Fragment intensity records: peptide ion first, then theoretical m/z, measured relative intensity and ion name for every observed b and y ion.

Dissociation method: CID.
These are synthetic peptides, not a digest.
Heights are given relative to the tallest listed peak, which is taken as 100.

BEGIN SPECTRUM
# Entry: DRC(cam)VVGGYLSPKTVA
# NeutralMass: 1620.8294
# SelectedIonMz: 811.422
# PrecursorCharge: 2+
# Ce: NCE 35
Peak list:
272.135[1] (b2); 418.266[2] (y4); 432.166[1] (b3); 515.319[24] (y5);
531.234[5] (b4); 554.266[1] (b10^2); 602.351[13] (y6); 630.303[17] (b5);
666.840[5] (b12^2); 675.858[2] (y13^2); 687.324[7] (b6); 715.435[3] (y7);
717.364[69] (b13^2); 744.346[11] (b7); 753.909[27] (y14^2); 766.898[42] (b14^2);
878.498[2] (y8); 907.409[15] (b8); 935.520[2] (y9); 992.541[20] (y10);
1020.493[44] (b9); 1091.609[5] (y11); 1107.525[100] (b10); 1204.578[1] (b11);
1332.673[11] (b12); 1350.709[2] (y13)
END SPECTRUM

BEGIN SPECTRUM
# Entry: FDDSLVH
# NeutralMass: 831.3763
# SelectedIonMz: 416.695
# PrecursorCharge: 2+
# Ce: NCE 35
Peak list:
156.077[9] (y1); 228.134[2] (y4^2); 255.145[6] (y2); 263.103[52] (b2);
285.648[9] (y5^2); 343.161[1] (y6^2); 368.229[6] (y3); 378.130[11] (b3);
455.261[15] (y4); 465.162[2] (b4); 570.288[100] (y5); 578.246[2] (b5);
677.314[2] (b6); 685.315[27] (y6)
END SPECTRUM

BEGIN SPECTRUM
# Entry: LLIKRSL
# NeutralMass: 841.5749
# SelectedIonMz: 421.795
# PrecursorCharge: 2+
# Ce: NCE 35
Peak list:
132.102[3] (y1); 219.134[6] (y2); 227.175[27] (b2); 252.169[2] (y4^2);
308.711[47] (y5^2); 312.731[4] (b5^2); 340.259[2] (b3); 356.247[13] (b6^2);
365.253[100] (y6^2); 375.235[13] (y3); 468.354[4] (b4); 503.330[44] (y4);
616.414[86] (y5); 624.456[2] (b5); 711.488[3] (b6); 729.498[7] (y6)
END SPECTRUM

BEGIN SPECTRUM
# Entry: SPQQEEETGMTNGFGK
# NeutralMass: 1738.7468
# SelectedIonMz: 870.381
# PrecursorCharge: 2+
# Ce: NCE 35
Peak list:
313.151[8] (b3); 351.203[8] (y3); 408.224[12] (y4); 441.209[15] (b4);
456.716[4] (y9^2); 522.267[19] (y5); 570.252[19] (b5); 585.758[12] (y11^2);
623.315[46] (y6); 650.280[8] (y12^2); 699.294[23] (b6); 714.309[8] (y13^2);
754.355[23] (y7); 778.338[38] (y14^2); 811.377[65] (y8); 826.865[100] (y15^2);
828.337[35] (b7); 912.424[62] (y9); 929.385[15] (b8); 986.406[8] (b9);
1041.467[27] (y10); 1117.447[19] (b10); 1170.510[42] (y11); 1218.494[4] (b11);
1299.552[31] (y12); 1332.537[8] (b12); 1427.611[23] (y13); 1536.627[8] (b14);
1555.669[8] (y14); 1593.649[23] (b15)
END SPECTRUM

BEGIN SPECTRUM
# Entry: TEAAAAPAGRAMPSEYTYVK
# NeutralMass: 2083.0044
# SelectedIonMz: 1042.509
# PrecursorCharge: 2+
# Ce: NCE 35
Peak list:
302.135[1] (b3); 373.172[3] (b4); 409.245[7] (y3); 444.209[4] (b5);
448.733[2] (b10^2); 510.292[12] (y4); 515.246[11] (b6); 549.772[3] (b12^2);
594.784[2] (y10^2); 612.299[1] (b7); 673.356[21] (y5); 683.336[4] (b8);
701.345[3] (y12^2); 706.335[4] (b15^2); 736.864[3] (y13^2); 785.390[27] (y14^2);
787.867[5] (b16^2); 802.398[5] (y6); 820.909[26] (y15^2); 838.391[13] (b17^2);
856.427[15] (y16^2); 889.430[4] (y7); 891.946[7] (y17^2); 896.458[18] (b10);
919.923[9] (b18^2); 927.464[76] (y18^2); 967.496[12] (b11); 969.457[10] (b19^2);
986.483[50] (y8); 991.986[5] (y19^2); 1098.536[100] (b12); 1117.523[7] (y9);
1188.561[11] (y10); 1195.589[6] (b13); 1282.621[9] (b14); 1344.662[8] (y11);
1401.683[9] (y12); 1411.663[37] (b15); 1472.720[4] (y13); 1569.773[58] (y14);
1574.727[25] (b16); 1640.810[13] (y15); 1675.774[13] (b17); 1711.847[2] (y16);
1782.884[1] (y17); 1838.838[19] (b18); 1853.921[1] (y18); 1937.906[15] (b19)
END SPECTRUM

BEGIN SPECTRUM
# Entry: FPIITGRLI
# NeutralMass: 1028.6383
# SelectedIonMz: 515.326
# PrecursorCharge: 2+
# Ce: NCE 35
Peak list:
245.186[19] (y2); 358.213[25] (b3); 393.237[9] (b7^2); 401.287[2] (y3);
441.792[95] (y8^2); 449.779[20] (b8^2); 458.309[47] (y4); 471.297[22] (b4);
559.356[100] (y5); 572.344[11] (b5); 672.440[96] (y6); 785.524[69] (y7);
882.577[6] (y8); 898.551[6] (b8)
END SPECTRUM

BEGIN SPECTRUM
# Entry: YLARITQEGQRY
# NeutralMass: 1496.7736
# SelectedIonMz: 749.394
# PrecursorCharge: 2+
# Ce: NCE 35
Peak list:
277.155[3] (b2); 359.716[3] (b6^2); 488.267[2] (b8^2); 504.293[5] (b4);
523.262[20] (y4); 575.802[1] (y9^2); 611.320[2] (y10^2); 617.377[3] (b5);
652.305[3] (y5); 658.857[21] (b11^2); 667.862[100] (y11^2); 718.425[6] (b6);
780.363[3] (y6); 846.483[6] (b7); 881.411[11] (y7); 975.526[21] (b8);
994.495[10] (y8); 1032.547[3] (b9); 1160.606[5] (b10)
END SPECTRUM